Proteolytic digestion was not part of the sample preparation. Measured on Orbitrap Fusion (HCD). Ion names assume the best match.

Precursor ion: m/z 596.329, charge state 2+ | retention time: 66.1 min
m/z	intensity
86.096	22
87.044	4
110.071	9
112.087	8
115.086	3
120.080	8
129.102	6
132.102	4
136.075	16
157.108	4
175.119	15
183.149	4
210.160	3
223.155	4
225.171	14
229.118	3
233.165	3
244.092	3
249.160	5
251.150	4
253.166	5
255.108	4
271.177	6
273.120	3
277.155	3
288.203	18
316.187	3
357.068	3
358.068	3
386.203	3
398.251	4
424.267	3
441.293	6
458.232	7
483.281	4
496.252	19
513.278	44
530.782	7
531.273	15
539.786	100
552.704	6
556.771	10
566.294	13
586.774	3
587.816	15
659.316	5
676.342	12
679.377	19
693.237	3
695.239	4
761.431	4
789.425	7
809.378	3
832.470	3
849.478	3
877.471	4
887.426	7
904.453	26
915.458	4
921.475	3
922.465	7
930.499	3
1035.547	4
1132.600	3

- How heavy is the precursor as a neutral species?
  From (m/z − 1.00728) × 2 we get 1190.643 Da.

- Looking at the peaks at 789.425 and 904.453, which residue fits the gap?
  The gap comes to 115.028. The residue that fits is aspartate (D), residue mass 115.027.

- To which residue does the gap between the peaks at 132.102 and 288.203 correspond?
  Gap of 156.101 observed, consistent with residue mass 156.101 for arginine (R).

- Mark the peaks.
  513.278 [b4], 904.453 [b7], 86.096 [imm L/I], 679.377 [y5], 496.252 [b4-NH3], 288.203 [y2], 136.075 [imm Y], 587.816 [precursor-NH3++], 676.342 [b5], 112.087 [imm R-NH3], 922.465 [y7], 789.425 [b6], 887.426 [b7-NH3], 530.782 [b8++], 271.177 [y2-NH3], 659.316 [b5-NH3], 249.160 [YI-CO internal], 253.166 [b2-NH3], 398.251 [b3], 132.102 [y1], 761.431 [a6], 1035.547 [y8], 229.118 [ID internal], 386.203 [y3-NH3], 277.155 [YI internal], 244.092 [QD internal]

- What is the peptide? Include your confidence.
  * RLQDYIDRI	very strong, 99%

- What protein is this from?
  Rab11 family-interacting protein 3 (RAB11FIP3, O75154), residues 733 to 741.

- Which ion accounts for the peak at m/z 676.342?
  Identity of m/z 676.342: b5 - the first 5 residues (RLQDY), charge 1+.

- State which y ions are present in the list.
  y1, y2, y5, y7 and y8.

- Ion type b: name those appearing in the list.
  b3, b4, b5, b6, b7 and b8.